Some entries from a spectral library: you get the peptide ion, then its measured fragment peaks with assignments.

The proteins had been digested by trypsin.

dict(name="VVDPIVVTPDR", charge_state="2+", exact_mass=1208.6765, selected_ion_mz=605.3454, MZ=[120.081,127.087,129.102,130.065,136.076,139.051,158.092,171.149,173.128,175.119,182.997,183.149,185.092,188.071,199.145,211.145,212.277,213.087,216.098,233.092,244.094,249.157,251.068,254.150,279.098,298.331,303.176,310.212,314.171,326.171,336.118,340.149,370.173,382.035,387.200,388.199,400.046,418.676,448.762,488.246,530.310,587.319,588.313,590.344,631.314,659.353,686.383,716.364,758.414,794.401,799.469,811.443,896.521,905.551,967.552,1011.543], i=[0.54,0.18,0.16,0.08,0.73,0.07,0.08,0.73,0.09,0.84,0.08,0.47,0.14,0.09,0.42,0.38,0.08,0.16,0.18,0.11,0.21,0.09,0.26,0.12,0.15,0.08,0.10,0.10,0.17,0.30,0.11,0.08,0.08,0.26,0.10,0.09,0.31,0.07,0.09,0.33,0.13,0.64,0.31,0.13,0.08,0.12,1.00,0.10,0.17,0.09,0.25,0.15,0.84,0.08,0.08,0.37], assignment=["","","","","","","y1-17","a2","","y1","","internal-PI-28","internal-DP-28","","b2","internal-PI","","internal-DP","","","","","","","","","","internal-PIV","b3","internal-DPI","","","y3-17","","y3","","","","y8^2+","y4","","y5","","","","","y6","","","","y7","","y8","","","y9"])
Reliability: 0.99

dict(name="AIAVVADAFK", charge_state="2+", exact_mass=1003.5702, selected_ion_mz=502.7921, MZ=[120.081,129.102,136.076,143.118,147.113,149.045,152.951,156.077,157.134,167.056,171.113,175.120,185.128,188.925,197.128,201.124,207.115,221.084,228.136,239.096,256.165,258.106,259.049,270.181,277.061,281.050,286.140,294.181,299.062,302.020,327.882,344.977,345.857,349.015,355.231,357.180,359.029,365.218,405.174,409.292,415.037,425.072,428.219,480.246,508.266,551.283,650.355,749.417,776.340,820.455], i=[0.20,0.06,0.15,0.23,0.09,0.26,0.05,0.10,1.00,0.35,0.08,0.06,0.45,0.05,0.06,0.07,0.04,0.05,0.04,0.10,0.25,0.05,0.32,0.06,0.15,0.13,0.06,0.14,0.96,0.07,0.18,0.27,0.22,0.08,0.05,0.12,0.19,0.12,0.05,0.06,0.24,0.06,0.05,0.06,0.05,0.16,0.26,0.17,0.05,0.23], assignment=["Imm-F","y1-18","","","y1","","","","a2","","","","b2","","","","","","","","b3","internal-ADA","","internal-AVV","","","internal-VAD","y2","","","","","","","b4","","","y3","internal-ADAF","","","","","y4","","y5","y6","y7","","y8"])
Reliability: 0.99

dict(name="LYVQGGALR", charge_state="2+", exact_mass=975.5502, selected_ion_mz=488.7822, MZ=[120.081,127.087,129.103,136.076,137.096,143.118,147.113,157.109,158.092,161.002,171.113,173.092,173.129,175.119,183.113,183.149,185.131,186.087,199.181,201.124,203.143,211.107,214.119,228.134,233.058,235.144,249.160,250.084,251.068,255.146,263.139,269.124,271.177,272.173,277.155,288.203,292.168,297.120,299.171,314.146,314.994,316.989,385.255,390.168,416.261,435.236,442.281,452.219,456.257,470.230,472.289,473.284,550.263,566.303,583.333,584.316,601.342,665.375,672.406,683.386,692.320,700.410,807.398,863.476], i=[0.10,0.10,0.08,1.00,0.03,0.16,0.02,0.02,0.06,0.03,0.08,0.03,0.04,0.40,0.03,0.03,0.04,0.04,0.03,0.03,0.03,0.04,0.03,0.09,0.16,0.12,0.91,0.10,0.09,0.05,0.04,0.05,0.10,0.08,0.47,0.05,0.07,0.05,0.03,0.02,0.03,0.02,0.02,0.02,0.08,0.06,0.03,0.06,0.04,0.38,0.07,0.62,0.03,0.02,0.07,0.19,0.58,0.04,0.03,0.03,0.03,0.74,0.09,0.15], assignment=["","","","Imm-Y","","","","y1-18","y1-17","","","","","y1","","","","internal-QG","","","","","","internal-VQ","","internal-YV-28","a2","","","","internal-YV","","y2-17","","b2","y2","","","internal-GGAL","internal-QGGA","","","","","y4","","","","y5-17","","","y5","","","","y6-17","y6","","","y7-17","","y7","","y8"])
Reliability: 0.99